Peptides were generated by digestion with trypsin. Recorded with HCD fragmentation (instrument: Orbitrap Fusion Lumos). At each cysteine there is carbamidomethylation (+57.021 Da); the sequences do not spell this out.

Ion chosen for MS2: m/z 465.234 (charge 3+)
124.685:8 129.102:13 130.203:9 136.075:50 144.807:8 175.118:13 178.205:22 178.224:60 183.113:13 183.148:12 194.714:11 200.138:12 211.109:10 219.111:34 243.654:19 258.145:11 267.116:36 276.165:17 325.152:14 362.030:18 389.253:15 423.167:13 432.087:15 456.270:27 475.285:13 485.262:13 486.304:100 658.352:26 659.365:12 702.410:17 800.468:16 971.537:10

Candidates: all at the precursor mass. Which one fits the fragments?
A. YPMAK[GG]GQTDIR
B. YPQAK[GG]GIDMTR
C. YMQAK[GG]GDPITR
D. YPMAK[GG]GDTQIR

Answer: C
Matching b and y ions: 1 for A, 2 for B, 8 for C and 1 for D.

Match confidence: confident, 99%
Fragment ions: 175.118 is y1 +R; 276.165 is y2 +T; 389.253 is y3 +I; 486.304 is y4 +P; 243.654 is y4(2+); 658.352 is y6 +GD; 971.537 is y8 +AK[GG]; 423.167 is b3 +YMQ; 267.116 is a2; 136.075 is immonium Y